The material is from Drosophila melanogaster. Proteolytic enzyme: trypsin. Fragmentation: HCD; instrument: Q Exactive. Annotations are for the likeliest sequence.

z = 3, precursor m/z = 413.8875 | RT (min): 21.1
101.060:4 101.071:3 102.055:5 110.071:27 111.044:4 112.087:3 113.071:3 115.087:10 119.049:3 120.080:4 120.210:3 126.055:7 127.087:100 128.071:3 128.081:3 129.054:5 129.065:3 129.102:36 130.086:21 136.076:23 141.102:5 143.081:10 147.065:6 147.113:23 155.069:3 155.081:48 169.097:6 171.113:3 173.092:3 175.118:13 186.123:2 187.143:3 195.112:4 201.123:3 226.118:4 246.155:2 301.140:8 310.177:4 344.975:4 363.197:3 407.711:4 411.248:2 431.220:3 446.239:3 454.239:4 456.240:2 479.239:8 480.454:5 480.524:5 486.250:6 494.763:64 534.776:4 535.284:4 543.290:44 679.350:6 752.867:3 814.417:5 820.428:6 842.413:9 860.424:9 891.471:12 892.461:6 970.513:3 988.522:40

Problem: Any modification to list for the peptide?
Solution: No reportable modification.

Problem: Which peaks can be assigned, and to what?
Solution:
101.07	internal AG-CO
102.06	imm. E
112.09	imm. R-NH3
127.09	a2
129.07	internal AG
129.10	y1-H2O
130.09	y1-NH3
136.08	imm. Y
141.10	internal PA-CO
147.11	y1
155.08	b2
169.10	internal PA
195.11	internal PP
226.12	internal PAG
310.18	y2
446.24	y8++
454.24	internal PAER
486.25	y9-NH3++
494.76	y9++
534.78	y10-NH3++
535.28	y5
543.29	y10++
820.43	y7
891.47	y8
970.51	y9-H2O
988.52	y9

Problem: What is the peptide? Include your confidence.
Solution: GPPPAERPAGYK (99%)

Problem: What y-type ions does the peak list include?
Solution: y1, y2, y5, y7, y8, y9 and y10.

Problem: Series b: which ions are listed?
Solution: b2.

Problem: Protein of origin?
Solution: RNA-binding protein spenito (nito, Q7KMJ6), residues 88 to 99.

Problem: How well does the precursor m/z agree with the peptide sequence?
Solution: Against the calculated m/z of 413.8875, the error is -0.1 ppm.